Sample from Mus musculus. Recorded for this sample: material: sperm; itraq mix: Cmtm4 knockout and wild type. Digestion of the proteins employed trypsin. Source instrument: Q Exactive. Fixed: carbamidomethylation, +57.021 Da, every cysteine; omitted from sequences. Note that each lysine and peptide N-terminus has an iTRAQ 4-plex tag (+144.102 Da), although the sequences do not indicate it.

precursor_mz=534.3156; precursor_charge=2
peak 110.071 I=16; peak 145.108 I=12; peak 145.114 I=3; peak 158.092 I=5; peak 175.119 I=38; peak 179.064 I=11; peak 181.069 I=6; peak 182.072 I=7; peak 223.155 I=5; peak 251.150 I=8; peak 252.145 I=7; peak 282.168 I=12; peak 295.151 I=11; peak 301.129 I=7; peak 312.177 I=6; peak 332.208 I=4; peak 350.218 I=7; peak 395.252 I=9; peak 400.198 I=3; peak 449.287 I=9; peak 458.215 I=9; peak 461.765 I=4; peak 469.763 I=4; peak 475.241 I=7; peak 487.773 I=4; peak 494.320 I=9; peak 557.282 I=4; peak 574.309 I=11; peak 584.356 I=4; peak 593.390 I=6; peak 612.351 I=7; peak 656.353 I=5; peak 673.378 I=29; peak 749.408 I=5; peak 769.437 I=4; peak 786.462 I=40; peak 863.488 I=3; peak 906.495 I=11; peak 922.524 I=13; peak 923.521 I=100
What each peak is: {"y1 +R": 175.119, "y2 +H": 312.177, "y3 +Y": 475.241, "y4 +V": 574.309, "y5 +V": 673.378, "y6 +I": 786.462, "b1 +H": 282.168, "b2 +I": 395.252, "b3 +V": 494.320, "b4 +V": 593.390, "y1-NH3": 158.092, "y2-NH3": 295.151, "y3-NH3": 458.215, "y4-NH3": 557.282, "y5-NH3": 656.353, "y6-NH3": 769.437, "int. YH": 301.129, "int. VYH": 400.198, "imm. H": 110.071, "tag ion": 145.108}
Suggested sequence: HIVVYHR
Reliability: 0.99
PTMs: only the fixed ones; Matched intensity: 52%; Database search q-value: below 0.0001; Protein match: Carnitine O-palmitoyltransferase 1, liver isoform (Cpt1a, P97742); Location: 333-339; Order taken from the database: none